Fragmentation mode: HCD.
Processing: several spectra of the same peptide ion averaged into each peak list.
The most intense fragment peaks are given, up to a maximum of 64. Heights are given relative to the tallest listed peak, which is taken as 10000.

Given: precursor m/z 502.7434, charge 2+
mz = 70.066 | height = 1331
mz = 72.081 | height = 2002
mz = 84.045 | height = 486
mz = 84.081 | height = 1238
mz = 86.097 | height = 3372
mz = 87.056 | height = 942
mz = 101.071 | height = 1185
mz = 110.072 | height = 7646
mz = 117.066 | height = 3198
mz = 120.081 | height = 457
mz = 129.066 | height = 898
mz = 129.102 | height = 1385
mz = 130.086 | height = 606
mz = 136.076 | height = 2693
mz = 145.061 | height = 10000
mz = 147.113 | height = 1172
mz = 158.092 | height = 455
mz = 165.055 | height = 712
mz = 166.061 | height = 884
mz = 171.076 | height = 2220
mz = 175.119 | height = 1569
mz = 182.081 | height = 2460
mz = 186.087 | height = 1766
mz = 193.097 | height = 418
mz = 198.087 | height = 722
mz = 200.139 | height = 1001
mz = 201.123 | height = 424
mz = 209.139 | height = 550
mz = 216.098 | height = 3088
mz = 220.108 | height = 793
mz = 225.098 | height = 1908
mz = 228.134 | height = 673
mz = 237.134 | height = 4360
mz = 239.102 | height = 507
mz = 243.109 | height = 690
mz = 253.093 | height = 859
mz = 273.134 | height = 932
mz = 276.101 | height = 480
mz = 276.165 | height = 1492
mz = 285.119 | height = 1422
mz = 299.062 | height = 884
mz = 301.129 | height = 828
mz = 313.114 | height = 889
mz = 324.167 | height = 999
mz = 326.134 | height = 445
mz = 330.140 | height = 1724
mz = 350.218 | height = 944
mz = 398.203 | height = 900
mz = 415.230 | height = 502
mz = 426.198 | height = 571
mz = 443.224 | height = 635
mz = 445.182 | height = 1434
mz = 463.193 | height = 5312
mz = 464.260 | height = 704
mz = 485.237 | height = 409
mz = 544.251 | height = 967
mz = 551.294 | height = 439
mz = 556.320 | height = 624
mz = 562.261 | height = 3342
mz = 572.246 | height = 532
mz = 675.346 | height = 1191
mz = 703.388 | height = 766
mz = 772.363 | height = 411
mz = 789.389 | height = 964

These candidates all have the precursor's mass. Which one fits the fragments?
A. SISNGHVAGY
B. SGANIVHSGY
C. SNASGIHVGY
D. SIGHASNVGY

The answer is B, SGANIVHSGY.

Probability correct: 0.99
Marked peaks:
* 182.081 = y1
* 239.102 = y2
* 326.134 = y3
* 463.193 = y4
* 562.261 = y5
* 675.346 = y6
* 789.389 = y7
* 145.061 = b2
* 216.098 = b3
* 330.140 = b4
* 443.224 = b5
* 445.182 = y4-H2O
* 544.251 = y5-H2O
* 772.363 = y7-NH3
* 198.087 = b3-H2O
* 313.114 = b4-NH3
* 426.198 = b5-NH3
* 117.066 = a2
* 415.230 = a5
* 101.071 = int. GA-CO
* 129.066 = int. GA
* 158.092 = int. AN-CO
* 186.087 = int. AN
* 200.139 = int. NI-CO
* 209.139 = int. VH-CO
* 225.098 = int. HS
* 228.134 = int. NI
* 237.134 = int. VH
* 243.109 = int. GAN
* 324.167 = int. VHS
* 350.218 = int. IVH
* 464.260 = int. NIVH
* 72.081 = imm(V)
* 86.097 = imm(L/I)
* 87.056 = imm(N)
* 110.072 = imm(H)
* 136.076 = imm(Y)